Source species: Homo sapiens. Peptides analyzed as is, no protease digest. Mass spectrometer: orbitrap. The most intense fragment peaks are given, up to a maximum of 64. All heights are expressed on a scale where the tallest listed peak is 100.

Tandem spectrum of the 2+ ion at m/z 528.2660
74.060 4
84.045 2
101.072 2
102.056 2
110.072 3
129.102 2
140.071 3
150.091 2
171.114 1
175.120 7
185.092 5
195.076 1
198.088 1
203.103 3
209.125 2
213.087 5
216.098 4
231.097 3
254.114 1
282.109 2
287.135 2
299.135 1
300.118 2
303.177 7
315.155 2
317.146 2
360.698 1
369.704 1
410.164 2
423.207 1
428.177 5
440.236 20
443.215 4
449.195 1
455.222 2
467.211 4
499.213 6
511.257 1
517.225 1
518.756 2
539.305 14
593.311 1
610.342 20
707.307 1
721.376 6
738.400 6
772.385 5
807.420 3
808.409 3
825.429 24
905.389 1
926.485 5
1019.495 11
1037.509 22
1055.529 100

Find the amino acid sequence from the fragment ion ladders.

Given a precursor m/z of 528.2660 and a charge of 2+, the neutral mass equals 1054.517 Da.

y series, C-terminal end first, starting from the mass of water plus a proton (19.018):
y1 175.120: +156.102 = R
y2 303.177: +128.057 = Q
y3 440.236: +137.059 = H
y4 539.305: +99.069 = V
y5 610.342: +71.037 = A
y6 738.400: +128.058 = Q
y7 825.429: +87.029 = S
y8 926.485: +101.056 = T
MH+ - last y ion: 129.04 = E

The b ions, taken from the N-terminus, build up from a proton (1.007):
b2 231.097: +230.090 = a mass that would fit E + T, or M + V
b? 517.225: +286.128 = an unresolved gap

Sequence matched: ETSQAVHQR (theoretical mass 1054.516 Da).

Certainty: firm, 99%
Identified fragments: precursor (1055.529), y7 (825.429), y3 (440.236), y5 (610.342), y4 (539.305), y2 (303.177), y1 (175.120), y6 (738.400), y6-NH3 (721.376), b5-H2O (499.213), y8 (926.485), b4-H2O (428.177), b2-H2O (213.087), int SQ (216.098), immonium T (74.060), a2 (203.103), y7-H2O (807.420), immonium H (110.072), b2 (231.097), y7-NH3 (808.409), int TSQ (317.146), immonium Q (101.072), b3-H2O (300.118), a1 (102.056), int SQA (287.135), immonium E-H2O (84.045), b5 (517.225), int SQ-H2O (198.088), int TSQ-H2O (299.135), y3-NH3 (423.207), y5-NH3 (593.311), y6++ (369.704), int AV (171.114)